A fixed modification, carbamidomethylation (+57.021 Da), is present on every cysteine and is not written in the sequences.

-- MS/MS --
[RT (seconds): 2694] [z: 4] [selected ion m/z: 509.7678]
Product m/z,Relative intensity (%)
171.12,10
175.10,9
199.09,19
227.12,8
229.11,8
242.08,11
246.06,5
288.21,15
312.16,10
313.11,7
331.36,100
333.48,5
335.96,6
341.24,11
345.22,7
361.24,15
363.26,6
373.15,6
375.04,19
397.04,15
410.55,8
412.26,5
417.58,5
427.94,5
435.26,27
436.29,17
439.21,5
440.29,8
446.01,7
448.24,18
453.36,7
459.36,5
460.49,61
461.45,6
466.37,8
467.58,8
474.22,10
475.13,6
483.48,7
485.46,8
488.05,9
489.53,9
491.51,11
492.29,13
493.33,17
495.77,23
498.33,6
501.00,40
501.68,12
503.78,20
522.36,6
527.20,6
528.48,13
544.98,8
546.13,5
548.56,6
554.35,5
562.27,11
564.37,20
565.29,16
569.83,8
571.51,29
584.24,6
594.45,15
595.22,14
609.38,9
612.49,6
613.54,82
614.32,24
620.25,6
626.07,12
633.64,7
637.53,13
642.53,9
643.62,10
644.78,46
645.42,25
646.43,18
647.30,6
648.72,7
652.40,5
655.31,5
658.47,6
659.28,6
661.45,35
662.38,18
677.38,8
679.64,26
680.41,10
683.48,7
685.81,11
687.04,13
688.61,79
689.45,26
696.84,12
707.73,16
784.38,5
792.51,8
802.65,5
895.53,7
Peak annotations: 175.10 (y1); 288.21 (y2); 331.36 (y5 2+); 435.26 (y3); 554.35 (y9 2+); 564.37 (y4); 571.51 (b9 2+); 644.78 (b10 2+); 661.45 (y5); 662.38 (y5 iso1); 688.61 (b11 2+); 784.38 (b6-NH3); 895.53 (y7)
Peptide candidates:
1. KQYPHM(ox)QIVFSPEFLR - very high
Modifications: oxidation on M6
Chemical formula: C95H142N24O24S
Calculated mass: 2035.0350 Da
Explained intensity: 27%
Bond coverage: 8 of 15
Measured neutral mass: 2035.042 Da
Residues whose order the peaks leave open: K1-Q7, I8-V9

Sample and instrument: Sample: Cutibacterium granulosum DSM 20700. Digestion of the proteins employed trypsin. Acquisition: CID on Orbitrap Fusion Lumos. Fragments were measured at unit resolution, so match them within 0.5 m/z.